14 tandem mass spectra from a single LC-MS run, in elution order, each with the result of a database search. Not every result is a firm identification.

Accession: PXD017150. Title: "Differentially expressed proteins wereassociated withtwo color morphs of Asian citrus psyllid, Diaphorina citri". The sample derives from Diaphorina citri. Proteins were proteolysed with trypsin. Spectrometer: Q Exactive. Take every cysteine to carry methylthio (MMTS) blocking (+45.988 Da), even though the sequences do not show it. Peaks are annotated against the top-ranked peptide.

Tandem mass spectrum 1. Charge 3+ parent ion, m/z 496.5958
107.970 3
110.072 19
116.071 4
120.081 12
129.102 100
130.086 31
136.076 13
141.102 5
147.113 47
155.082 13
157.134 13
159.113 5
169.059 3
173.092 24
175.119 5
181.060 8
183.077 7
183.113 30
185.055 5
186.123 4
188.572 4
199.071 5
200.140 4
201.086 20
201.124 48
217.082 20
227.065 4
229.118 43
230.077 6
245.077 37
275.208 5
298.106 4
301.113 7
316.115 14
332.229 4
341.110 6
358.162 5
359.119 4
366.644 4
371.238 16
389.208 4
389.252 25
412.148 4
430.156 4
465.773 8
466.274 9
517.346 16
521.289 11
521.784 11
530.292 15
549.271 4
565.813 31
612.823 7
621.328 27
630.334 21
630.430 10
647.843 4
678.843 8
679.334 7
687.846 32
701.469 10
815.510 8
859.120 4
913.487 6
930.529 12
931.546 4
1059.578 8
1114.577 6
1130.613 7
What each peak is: y1-H2O at 129.10, y1-NH3 at 130.09, y1 at 147.11, int. EA-CO at 173.09, int. EA-H2O at 183.08, int. KG at 186.12, int. EA at 201.09, a2 at 201.12, int. DE-CO at 217.08, int. DE-H2O at 227.07, b2 at 229.12, int. N(+0.98)N at 230.08, int. DE at 245.08, y2 at 275.21, int. DEA-H2O at 298.11, int. N(+0.98)NA at 301.11, int. DEA at 316.12, y3 at 332.23, int. EN(+0.98)N-H2O at 341.11, b3 at 358.16, int. EN(+0.98)N at 359.12, y4-H2O at 371.24, y4 at 389.25, int. AEN(+0.98)N at 430.16, y9(2+) at 465.77, y9(2+) isotope at 466.27, y5 at 517.35, y10-H2O(2+) at 521.29, y10-NH3(2+) at 521.78, y10(2+) at 530.29, y11(2+) at 565.81, y12-H2O(2+) at 621.33, y12(2+) at 630.33, y6 at 630.43, y13-H2O(2+) at 678.84, y13-NH3(2+) at 679.33, y13(2+) at 687.85, y7 at 701.47, y8 at 815.51, y9 at 930.53, y10 at 1059.58, y11 at 1130.61
Proposed peptides: {"LDEAEN(+0.98)NALKGGKK": "strong, 95%", "LDEAENN(+0.98)ALKGGKK": "very weak, 5%"}
Calculated mass: 1486.7627 Da
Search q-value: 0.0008
From protein: Myosin heavy chain, muscle-like (LOC103512418, A0A3Q0IZQ4)
Stretches of unproven order: none

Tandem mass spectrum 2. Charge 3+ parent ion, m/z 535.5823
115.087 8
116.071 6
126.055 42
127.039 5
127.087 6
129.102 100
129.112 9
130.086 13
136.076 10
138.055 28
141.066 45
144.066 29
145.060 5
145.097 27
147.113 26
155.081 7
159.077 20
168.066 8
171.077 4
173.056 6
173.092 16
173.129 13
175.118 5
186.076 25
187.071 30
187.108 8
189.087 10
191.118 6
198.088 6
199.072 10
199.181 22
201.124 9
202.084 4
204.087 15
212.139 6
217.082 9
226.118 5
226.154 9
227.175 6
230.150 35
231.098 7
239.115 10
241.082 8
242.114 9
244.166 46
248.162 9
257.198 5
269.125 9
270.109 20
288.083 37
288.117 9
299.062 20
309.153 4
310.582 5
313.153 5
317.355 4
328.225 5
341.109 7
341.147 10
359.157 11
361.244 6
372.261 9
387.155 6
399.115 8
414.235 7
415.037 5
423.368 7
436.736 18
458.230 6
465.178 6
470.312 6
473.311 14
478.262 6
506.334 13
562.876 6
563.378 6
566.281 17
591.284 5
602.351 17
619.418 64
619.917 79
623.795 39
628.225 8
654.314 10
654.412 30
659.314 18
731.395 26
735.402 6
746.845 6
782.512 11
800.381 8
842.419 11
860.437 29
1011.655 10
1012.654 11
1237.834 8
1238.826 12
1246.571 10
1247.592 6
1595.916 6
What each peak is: y1-H2O at 129.10, y1-NH3 at 130.09, y1 at 147.11, a2 at 159.08, b2 at 187.07, y2-H2O at 226.15, y2 at 244.17, b3-H2O at 270.11, int. N(+0.98)GD at 288.08, b3 at 288.12, b4-H2O at 341.15, b4 at 359.16, y3 at 372.26, y4 at 473.31, y10(2+) at 566.28, y5 at 602.35, y11(2+) at 623.80, b7-H2O at 628.23, y12(2+) at 659.31, y6 at 731.40, y7-H2O at 842.42, y7 at 860.44, y11 at 1246.57
Proposed peptides: {"ADTAN(+0.98)GDVEEETKPK": "strong, 90%"}
Calculated mass: 1603.7213 Da
From protein: Uncharacterized abhydrolase domain-containing protein DDB_G0269086-like isoform X1 (LOC103514494, A0A1S4EHR3)
Stretches of unproven order: A1-D2, G6-V8

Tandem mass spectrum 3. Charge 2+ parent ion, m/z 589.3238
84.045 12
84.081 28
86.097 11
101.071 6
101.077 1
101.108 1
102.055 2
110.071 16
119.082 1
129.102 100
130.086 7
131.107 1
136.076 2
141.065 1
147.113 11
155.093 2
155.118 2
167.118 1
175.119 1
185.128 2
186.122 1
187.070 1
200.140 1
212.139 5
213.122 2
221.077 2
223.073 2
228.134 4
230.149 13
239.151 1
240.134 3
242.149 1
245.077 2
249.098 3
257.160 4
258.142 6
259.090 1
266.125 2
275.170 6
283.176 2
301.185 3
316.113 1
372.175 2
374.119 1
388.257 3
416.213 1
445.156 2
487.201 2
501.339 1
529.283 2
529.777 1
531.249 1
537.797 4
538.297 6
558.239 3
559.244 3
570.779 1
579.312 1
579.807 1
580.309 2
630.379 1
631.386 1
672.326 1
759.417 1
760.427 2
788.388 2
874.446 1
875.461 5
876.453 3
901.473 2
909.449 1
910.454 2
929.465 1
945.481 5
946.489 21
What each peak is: immonium E-H2O at 84.05, immonium K-NH3 at 84.08, immonium L/I at 86.10, immonium Q at 101.07, immonium K at 101.11, immonium E at 102.06, y1-H2O at 129.10, y1-NH3 at 130.09, y1 at 147.11, b2-H2O at 212.14, b2-NH3 at 213.12, b2 at 230.15, y2-H2O at 257.16, y2-NH3 at 258.14, y2 at 275.17, b3-H2O at 283.18, b3 at 301.19, int. ADE at 316.11, int. EEL at 372.18, int. DEE at 374.12, y3 at 388.26, b4 at 416.21, int. ADEE at 445.16, int. DEEL at 487.20, y4 at 501.34, precursor-NH3(2+) at 579.31, y5 at 630.38, y5 isotope at 631.39, y6 at 759.42, y6 isotope at 760.43, y7 at 874.45, y8 at 945.48, y8 isotope at 946.49
Proposed peptides: {"TKADEELLQK with an M+3 precursor": "very strong, 99%"}
Calculated mass: 1173.6241 Da
From protein: Flightin-like (LOC113472242, A0A3Q0JH59)
Stretches of unproven order: T1-K2

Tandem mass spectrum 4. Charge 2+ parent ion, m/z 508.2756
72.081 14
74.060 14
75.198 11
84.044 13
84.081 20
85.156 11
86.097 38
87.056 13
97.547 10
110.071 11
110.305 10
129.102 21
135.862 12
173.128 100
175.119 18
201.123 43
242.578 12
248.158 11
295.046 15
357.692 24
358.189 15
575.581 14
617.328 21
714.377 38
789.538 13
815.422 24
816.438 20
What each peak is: immonium V at 72.08, a1 at 74.06, immonium E-H2O at 84.04, a2 at 173.13, y1 at 175.12, b2 at 201.12, y6(2+) at 357.69, y5 at 617.33, y6 at 714.38, y7 at 815.42
Proposed peptides: {"TVTPAE(+14.02)VER": "weak, 45%", "TVTPAEVE(+14.02)R": "weak, 45%"}

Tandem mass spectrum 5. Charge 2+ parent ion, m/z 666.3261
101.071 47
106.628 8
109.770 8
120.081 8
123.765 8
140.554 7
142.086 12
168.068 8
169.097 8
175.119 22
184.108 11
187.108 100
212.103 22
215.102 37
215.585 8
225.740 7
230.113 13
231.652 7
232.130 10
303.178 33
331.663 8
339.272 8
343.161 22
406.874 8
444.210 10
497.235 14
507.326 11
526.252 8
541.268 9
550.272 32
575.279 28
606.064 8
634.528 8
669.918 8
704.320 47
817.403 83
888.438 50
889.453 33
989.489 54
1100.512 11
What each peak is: immonium Q at 101.07, y1 at 175.12, a2 at 187.11, int. QT-H2O at 212.10, b2 at 215.10, int. QT at 230.11, y2 at 303.18, b3 at 343.16, b4 at 444.21, b5-H2O at 497.24, y9-H2O(2+) at 550.27, y4 at 575.28, y5 at 704.32, y6 at 817.40, y7 at 888.44, y8 at 989.49, y9-NH3 at 1100.51
Proposed peptides: {"DVQTALEE(+14.02)EQR": "weak, 45%", "DVQTALEEE(+14.02)QR": "weak, 45%"}
From protein: Myosin heavy chain, muscle-like (LOC103512418, A0A3Q0IZQ4)

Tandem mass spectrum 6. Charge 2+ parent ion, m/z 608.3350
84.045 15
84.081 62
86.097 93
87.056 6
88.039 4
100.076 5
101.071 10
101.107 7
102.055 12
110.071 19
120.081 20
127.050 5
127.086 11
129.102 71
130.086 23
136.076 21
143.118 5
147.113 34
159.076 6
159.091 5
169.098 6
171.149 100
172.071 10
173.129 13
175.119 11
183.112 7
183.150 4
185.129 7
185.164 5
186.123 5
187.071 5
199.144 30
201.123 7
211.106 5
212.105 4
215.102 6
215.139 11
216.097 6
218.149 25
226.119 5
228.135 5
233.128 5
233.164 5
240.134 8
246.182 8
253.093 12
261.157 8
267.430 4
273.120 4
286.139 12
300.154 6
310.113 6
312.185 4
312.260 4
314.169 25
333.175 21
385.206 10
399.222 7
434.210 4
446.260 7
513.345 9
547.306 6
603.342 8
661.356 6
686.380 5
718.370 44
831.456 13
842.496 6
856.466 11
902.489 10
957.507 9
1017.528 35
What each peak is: none made
Proposed peptides: no reliable match

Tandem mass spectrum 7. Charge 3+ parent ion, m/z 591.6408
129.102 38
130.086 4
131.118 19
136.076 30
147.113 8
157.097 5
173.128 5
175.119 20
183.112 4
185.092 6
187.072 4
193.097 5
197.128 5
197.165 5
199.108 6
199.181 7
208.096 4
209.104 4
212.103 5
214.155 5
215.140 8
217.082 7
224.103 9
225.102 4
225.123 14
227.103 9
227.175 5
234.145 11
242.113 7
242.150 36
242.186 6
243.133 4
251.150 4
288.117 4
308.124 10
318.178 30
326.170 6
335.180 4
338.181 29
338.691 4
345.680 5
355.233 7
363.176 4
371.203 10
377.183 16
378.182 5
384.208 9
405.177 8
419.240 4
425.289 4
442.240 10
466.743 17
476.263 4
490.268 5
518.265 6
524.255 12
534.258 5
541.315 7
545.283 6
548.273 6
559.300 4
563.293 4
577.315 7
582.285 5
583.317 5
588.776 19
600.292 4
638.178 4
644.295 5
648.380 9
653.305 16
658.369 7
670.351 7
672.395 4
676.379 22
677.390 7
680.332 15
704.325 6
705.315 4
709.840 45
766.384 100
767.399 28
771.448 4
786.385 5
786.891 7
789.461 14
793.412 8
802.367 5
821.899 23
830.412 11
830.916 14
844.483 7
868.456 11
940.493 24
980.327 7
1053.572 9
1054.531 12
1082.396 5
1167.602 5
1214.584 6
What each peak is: y1 at 175.12, a2 at 214.16, b2-NH3 at 225.12, b2 at 242.15, y2 at 318.18, y5(2+) at 345.68, b3 at 355.23, y7(2+) at 466.74, y8(2+) at 524.26, y9(2+) at 588.78, y10-H2O(2+) at 644.30, y10(2+) at 653.31, y11(2+) at 709.84, y12(2+) at 766.38, y6-NH3 at 802.37, y13-NH3(2+) at 821.90, y13(2+) at 830.41, y13(2+) isotope at 830.92
Proposed peptides: {"IQLLEEDLERSEE(+14.02)R": "strong, 85%", "other": "very weak, 15%"}
Calculated mass: 1771.8952 Da
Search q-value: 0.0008
From protein: Eukaryotic translation initiation factor 5B isoform X1 (LOC103506877, A0A3Q0IMY8)
Stretches of unproven order: L8-E9, R10-E12

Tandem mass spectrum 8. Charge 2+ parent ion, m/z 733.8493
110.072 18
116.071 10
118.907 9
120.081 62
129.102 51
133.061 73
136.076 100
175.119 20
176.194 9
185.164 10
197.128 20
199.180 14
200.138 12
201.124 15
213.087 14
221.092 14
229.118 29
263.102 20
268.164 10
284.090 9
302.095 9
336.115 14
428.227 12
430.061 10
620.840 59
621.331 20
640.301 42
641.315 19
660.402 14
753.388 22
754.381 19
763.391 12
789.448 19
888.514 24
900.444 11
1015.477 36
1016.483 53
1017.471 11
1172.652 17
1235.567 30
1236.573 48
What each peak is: immonium F at 120.08, y1 at 133.06, immonium Y at 136.08, b4 at 428.23, b6 at 640.30, b7 at 753.39, b8 at 900.44, b9 at 1015.48, b11 at 1235.57
Proposed peptides: {"ARGE(+14.02)PDIFDYGVN": "moderate, 65%", "AR(+14.02)GEPDIFDYGVN": "very weak, 20%", "other": "very weak, 15%"}
From protein: Uncharacterized protein LOC103508016 (LOC103508016, A0A1S3CZ45)

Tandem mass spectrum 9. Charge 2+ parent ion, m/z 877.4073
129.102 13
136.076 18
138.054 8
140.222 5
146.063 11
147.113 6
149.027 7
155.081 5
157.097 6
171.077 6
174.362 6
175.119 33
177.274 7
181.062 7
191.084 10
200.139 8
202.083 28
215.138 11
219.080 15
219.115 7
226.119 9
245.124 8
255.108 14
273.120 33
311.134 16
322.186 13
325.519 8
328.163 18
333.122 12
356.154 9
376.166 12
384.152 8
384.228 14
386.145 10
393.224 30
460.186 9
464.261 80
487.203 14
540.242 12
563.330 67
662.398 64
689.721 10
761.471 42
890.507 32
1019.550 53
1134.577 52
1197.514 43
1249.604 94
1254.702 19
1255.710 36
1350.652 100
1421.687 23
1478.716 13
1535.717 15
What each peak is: none made
Proposed peptides: not identified

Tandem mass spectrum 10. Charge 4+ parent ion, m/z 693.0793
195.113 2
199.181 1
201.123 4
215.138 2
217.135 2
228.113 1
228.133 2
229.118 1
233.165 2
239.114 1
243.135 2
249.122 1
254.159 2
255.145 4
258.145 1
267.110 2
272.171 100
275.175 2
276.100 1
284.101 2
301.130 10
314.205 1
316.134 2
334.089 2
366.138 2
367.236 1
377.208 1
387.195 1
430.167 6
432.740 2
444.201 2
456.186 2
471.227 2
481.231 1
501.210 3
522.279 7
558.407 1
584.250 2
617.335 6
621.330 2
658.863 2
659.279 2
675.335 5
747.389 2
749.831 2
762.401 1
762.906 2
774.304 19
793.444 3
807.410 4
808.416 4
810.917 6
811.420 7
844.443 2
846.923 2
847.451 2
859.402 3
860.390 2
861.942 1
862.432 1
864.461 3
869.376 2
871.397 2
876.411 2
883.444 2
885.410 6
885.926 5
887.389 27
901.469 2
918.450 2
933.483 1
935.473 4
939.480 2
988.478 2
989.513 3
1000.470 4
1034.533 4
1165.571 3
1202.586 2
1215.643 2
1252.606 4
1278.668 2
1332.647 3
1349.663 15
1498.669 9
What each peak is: int. DI-CO at 201.12, int. VQ at 228.13, int. DI at 229.12, int. HE-CO at 239.11, y2-H2O at 254.16, y2-NH3 at 255.15, int. HE at 267.11, y2 at 272.17, b2 at 301.13, int. PSM at 316.13, int. CPS at 334.09, y3 at 387.20, b3 at 430.17, b8(2+) at 444.20, b4 at 501.21, int. DHIR at 522.28, b5-H2O at 584.25, b6 at 659.28, b7 at 774.30, y6 at 793.44, y14(2+) at 810.92, y14(2+) isotope at 811.42, b8-H2O at 869.38, y15-H2O(2+) at 876.41, y15(2+) at 885.41, b8 at 887.39, b9 at 1000.47
Proposed peptides: {"YHEATGDIICPSMVQGIDHIRDPR": "very strong, 99%"}
Calculated mass: 2768.2833 Da
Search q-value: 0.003
From protein: NADP-dependent malic enzyme-like (LOC103513943, A0A1S3D965)
Cleavage: one end was not made by the enzyme
Stretches of unproven order: Y1-H2, T5-G6, P11-D18, H19-R21, P23-R24

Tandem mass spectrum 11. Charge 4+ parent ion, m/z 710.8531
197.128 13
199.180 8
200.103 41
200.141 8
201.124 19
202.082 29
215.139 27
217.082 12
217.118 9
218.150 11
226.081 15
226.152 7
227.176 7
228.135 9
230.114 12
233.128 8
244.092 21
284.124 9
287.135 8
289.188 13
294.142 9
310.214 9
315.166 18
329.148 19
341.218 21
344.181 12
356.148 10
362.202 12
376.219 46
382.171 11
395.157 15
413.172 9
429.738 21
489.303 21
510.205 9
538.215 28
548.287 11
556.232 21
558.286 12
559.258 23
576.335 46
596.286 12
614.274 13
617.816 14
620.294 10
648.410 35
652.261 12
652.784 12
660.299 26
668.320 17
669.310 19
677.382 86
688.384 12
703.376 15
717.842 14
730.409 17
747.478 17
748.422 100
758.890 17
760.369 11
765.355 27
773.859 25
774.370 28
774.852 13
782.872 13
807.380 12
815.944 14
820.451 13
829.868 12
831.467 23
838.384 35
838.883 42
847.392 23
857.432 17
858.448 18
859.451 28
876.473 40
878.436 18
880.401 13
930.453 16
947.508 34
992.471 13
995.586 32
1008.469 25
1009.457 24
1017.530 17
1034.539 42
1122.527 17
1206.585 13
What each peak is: b2 at 200.10, y2-H2O at 200.14, y2-NH3 at 201.12, y2 at 218.15, int. NE-H2O at 226.08, int. LN at 228.14, int. SAA at 230.11, int. NE at 244.09, int. SAQ at 287.14, y3 at 289.19, b3 at 329.15, y4 at 376.22, b4-NH3 at 413.17, y9-H2O(2+) at 429.74, y5 at 489.30, b5-NH3 at 556.23, y6 at 576.34, b12-H2O(2+) at 660.30, b6-H2O at 668.32, b12(2+) at 669.31, y7 at 677.38, y8-H2O at 730.41, y8 at 748.42, b14-H2O(2+) at 773.86, b14(2+) at 782.87, b15-H2O(2+) at 838.38, b15-NH3(2+) at 838.88, b15(2+) at 847.39, y9-NH3 at 859.45, y9 at 876.47, y10 at 947.51, y11-NH3 at 1017.53, y11 at 1034.54
Proposed peptides: {"QAETE(+14.02)LADAHEQLNELSAQATSISAAK": "moderate, 75%", "QAE(+14.02)TELADAHEQLNELSAQATSISAAK": "very weak, 10%", "other": "very weak, 15%"}

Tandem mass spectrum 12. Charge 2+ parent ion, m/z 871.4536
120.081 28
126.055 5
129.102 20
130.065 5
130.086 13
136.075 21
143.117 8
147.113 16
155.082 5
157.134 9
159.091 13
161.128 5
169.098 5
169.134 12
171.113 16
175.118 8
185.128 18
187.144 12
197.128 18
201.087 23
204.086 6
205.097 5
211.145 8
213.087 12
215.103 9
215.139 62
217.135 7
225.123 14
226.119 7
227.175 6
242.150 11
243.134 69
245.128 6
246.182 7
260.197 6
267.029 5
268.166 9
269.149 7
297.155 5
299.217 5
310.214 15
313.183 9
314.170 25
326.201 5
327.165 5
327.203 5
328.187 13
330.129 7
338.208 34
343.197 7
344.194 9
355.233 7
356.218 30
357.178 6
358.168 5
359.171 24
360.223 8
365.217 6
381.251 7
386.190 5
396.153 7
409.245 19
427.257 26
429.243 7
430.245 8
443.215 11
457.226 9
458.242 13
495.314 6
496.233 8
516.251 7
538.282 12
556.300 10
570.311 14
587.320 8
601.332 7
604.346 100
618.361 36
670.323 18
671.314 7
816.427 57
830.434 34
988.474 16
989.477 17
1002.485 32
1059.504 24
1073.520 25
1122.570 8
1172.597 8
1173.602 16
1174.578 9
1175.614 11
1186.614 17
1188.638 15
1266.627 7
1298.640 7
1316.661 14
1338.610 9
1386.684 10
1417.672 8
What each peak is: none made
Proposed peptides: unassigned

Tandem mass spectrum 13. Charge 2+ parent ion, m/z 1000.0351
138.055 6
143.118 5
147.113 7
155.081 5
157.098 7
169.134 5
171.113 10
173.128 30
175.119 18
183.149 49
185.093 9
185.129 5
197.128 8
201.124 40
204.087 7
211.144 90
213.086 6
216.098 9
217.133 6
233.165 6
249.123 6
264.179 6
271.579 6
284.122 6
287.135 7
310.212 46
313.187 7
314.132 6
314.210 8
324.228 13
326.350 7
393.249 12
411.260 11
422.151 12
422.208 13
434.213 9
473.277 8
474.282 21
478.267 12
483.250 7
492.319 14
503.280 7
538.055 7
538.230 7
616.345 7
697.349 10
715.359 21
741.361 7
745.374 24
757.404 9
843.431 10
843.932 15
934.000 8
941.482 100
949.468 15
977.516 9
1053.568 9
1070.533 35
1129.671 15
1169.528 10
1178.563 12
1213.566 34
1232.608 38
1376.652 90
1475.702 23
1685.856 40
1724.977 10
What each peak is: int. PS-CO at 157.10, a2 at 173.13, y1 at 175.12, int. IP-CO at 183.15, int. PS at 185.09, b2 at 201.12, int. IP at 211.14, int. PAD at 284.12, int. PLV at 310.21, b3 at 314.21, int. IIP at 324.23, b4-H2O at 393.25, b4 at 411.26, int. PLVY at 473.28, y3 at 474.28, int. PLVYE(+14.02)E at 745.37, y6 at 757.40, y14(2+) at 843.43, y14(2+) isotope at 843.93, y8 at 941.48, y9 at 1070.53, y10 at 1213.57, y11 at 1376.65, y12 at 1475.70, y14 at 1685.86
Proposed peptides: {"SIIPLVYE(+14.02)EPSPADWLR": "strong, 90%"}
Calculated mass: 1998.0462 Da
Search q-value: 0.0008
From protein: pyruvate kinase (LOC103517401, A0A3Q0JE86)
Stretches of unproven order: S1-I2, P10-S11, P12-D14, W15-L16

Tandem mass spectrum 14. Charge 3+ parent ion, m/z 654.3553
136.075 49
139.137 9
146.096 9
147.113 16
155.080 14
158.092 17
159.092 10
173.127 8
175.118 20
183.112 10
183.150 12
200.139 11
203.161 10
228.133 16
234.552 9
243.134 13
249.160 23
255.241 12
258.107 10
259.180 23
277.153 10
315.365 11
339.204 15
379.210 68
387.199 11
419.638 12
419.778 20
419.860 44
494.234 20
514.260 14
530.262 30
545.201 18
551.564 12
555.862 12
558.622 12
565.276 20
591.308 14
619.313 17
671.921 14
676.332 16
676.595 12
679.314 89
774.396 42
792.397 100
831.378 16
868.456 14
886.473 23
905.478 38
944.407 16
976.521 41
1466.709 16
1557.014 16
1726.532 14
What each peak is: immonium Y at 136.08, int. GP at 155.08, y1-NH3 at 158.09, y1 at 175.12, int. LN-CO at 200.14, int. LN at 228.13, a2 at 249.16, b2 at 277.15, y3 at 379.21, y4 at 494.23, y5 at 565.28, a5 at 591.31, b5 at 619.31, b6 at 676.33, y6 at 679.31, y7-H2O at 774.40, y7 at 792.40, b8-H2O at 868.46, b8 at 886.47, y8 at 905.48, y9 at 976.52
Proposed peptides: {"YLNDIGPLVAIINADGFR": "very strong, 99%"}
Calculated mass: 1960.0418 Da
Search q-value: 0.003
From protein: Ervatamin-C-like (LOC103515421, A0A1S3DBH8)
Stretches of unproven order: Y1-L2, N3-I5, P7-L8, G16-F17